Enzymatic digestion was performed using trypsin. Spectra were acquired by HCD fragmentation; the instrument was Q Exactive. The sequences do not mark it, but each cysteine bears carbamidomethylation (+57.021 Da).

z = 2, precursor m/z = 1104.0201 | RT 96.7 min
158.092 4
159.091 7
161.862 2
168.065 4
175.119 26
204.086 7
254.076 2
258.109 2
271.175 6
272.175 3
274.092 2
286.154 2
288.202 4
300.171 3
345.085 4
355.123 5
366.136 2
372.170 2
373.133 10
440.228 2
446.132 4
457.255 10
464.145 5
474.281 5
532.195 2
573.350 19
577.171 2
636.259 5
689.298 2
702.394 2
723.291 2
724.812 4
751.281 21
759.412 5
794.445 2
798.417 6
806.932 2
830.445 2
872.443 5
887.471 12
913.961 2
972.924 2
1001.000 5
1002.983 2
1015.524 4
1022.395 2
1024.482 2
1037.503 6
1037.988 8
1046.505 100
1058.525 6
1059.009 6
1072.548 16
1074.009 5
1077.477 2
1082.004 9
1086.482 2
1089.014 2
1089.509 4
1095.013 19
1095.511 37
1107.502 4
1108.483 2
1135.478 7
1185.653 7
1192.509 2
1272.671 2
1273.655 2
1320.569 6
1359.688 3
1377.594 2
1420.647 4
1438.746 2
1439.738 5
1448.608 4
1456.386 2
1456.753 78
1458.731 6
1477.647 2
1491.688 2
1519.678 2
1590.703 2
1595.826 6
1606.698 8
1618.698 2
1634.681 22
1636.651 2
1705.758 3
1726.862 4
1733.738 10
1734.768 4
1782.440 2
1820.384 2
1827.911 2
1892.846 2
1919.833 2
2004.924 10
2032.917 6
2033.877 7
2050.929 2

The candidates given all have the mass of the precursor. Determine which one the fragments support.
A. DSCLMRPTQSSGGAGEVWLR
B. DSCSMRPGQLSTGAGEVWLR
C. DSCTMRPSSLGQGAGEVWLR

The answer is C. Matched b and y ions stand at 19 for A, 19 for B and 32 for C.

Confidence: confident, 99%
Fragment assignments: 158.092 -> y1-NH3 | 159.091 -> immonium W | 175.119 -> y1 | 258.109 -> internal-AGE | 271.175 -> y2-NH3 | 272.175 -> internal-WL-CO | 286.154 -> internal-VW | 288.202 -> y2 | 300.171 -> internal-WL | 345.085 -> b3-H2O | 446.132 -> b4-H2O | 457.255 -> y3-NH3 | 464.145 -> b4 | 474.281 -> y3 | 573.350 -> y4 | 577.171 -> b5-H2O | 689.298 -> b13++ | 702.394 -> y5 | 723.291 -> a6 | 724.812 -> b14++ | 751.281 -> b6 | 759.412 -> y6 | 798.417 -> y15-NH3++ | 806.932 -> y15++ | 830.445 -> y7 | 872.443 -> y16++ | 887.471 -> y8 | 913.961 -> y17-H2O++ | 1002.983 -> y18++ | 1015.524 -> y9 | 1022.395 -> b9 | 1037.503 -> y19-H2O++ | 1037.988 -> y19-NH3++ | 1046.505 -> y19++ | 1072.548 -> y10 | 1095.013 -> prec-H2O++ | 1095.511 -> prec-NH3++ | 1135.478 -> b10 | 1185.653 -> y11 | 1192.509 -> b11 | 1272.671 -> y12 | 1320.569 -> b12 | 1359.688 -> y13 | 1377.594 -> b13 | 1438.746 -> y14-H2O | 1439.738 -> y14-NH3 | 1448.608 -> b14 | 1456.753 -> y14 | 1595.826 -> y15-NH3 | 1606.698 -> a16 | 1634.681 -> b16 | 1705.758 -> a17 | 1726.862 -> y16-NH3 | 1733.738 -> b17 | 1827.911 -> y17-NH3 | 1919.833 -> b18 | 2004.924 -> a19 | 2032.917 -> b19